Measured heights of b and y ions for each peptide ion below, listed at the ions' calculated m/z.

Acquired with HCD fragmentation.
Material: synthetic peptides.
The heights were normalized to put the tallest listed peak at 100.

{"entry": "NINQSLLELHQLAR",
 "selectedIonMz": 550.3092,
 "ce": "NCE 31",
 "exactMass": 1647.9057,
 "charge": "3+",
 "mz_values": [175.119, 228.134, 246.156, 312.682, 342.177, 359.240, 369.224, 433.746, 487.299, 490.288, 546.830, 590.346, 624.358, 654.375, 711.397, 737.442, 866.484, 979.568, 1092.652, 1179.684],
 "intensity_values": [50, 80, 17, 12, 9, 28, 24, 10, 47, 44, 27, 60, 86, 25, 100, 63, 83, 83, 31, 46],
 "annotation": ["y1", "b2", "y2", "y5^2", "b3", "y3", "y6^2", "y7^2", "y4", "y8^2", "y9^2", "y10^2", "y5", "y11^2", "y12^2", "y6", "y7", "y8", "y9", "y10"]}

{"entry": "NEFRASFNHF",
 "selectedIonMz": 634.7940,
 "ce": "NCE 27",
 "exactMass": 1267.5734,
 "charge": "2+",
 "mz_values": [166.086, 244.093, 303.145, 417.188, 439.717, 483.725, 513.251, 547.262, 552.255, 577.773, 618.299, 705.331, 852.400, 878.427, 966.443, 1025.495],
 "intensity_values": [15, 7, 30, 6, 3, 3, 22, 5, 61, 3, 6, 6, 15, 3, 100, 5],
 "annotation": ["y1", "b2", "y2", "y3", "y7^2", "b8^2", "y8^2", "b4", "b9^2", "y9^2", "b5", "b6", "b7", "y7", "b8", "y8"]}

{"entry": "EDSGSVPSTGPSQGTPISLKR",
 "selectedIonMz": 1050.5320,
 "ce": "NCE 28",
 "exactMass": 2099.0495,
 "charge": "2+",
 "mz_values": [175.119, 245.077, 303.214, 389.130, 416.298, 476.162, 503.330, 575.231, 671.378, 713.467, 759.316, 763.420, 812.954, 814.515, 856.471, 860.363, 871.536, 884.981, 917.385, 928.497, 986.011, 999.595, 1183.679, 1240.701, 1341.749, 1387.597, 1428.781, 1525.833],
 "intensity_values": [7, 1, 2, 1, 1, 5, 5, 13, 3, 12, 2, 100, 9, 2, 2, 2, 7, 4, 1, 28, 3, 2, 8, 15, 6, 2, 2, 41],
 "annotation": ["y1", "b2", "y2", "b4", "y3", "b5", "y4", "b6", "y13^2", "y6", "b8", "y15^2", "y16^2", "y7", "y17^2", "b9", "y8", "y18^2", "b10", "y19^2", "y20^2", "y9", "y11", "y12", "y13", "b15", "y14", "y15"]}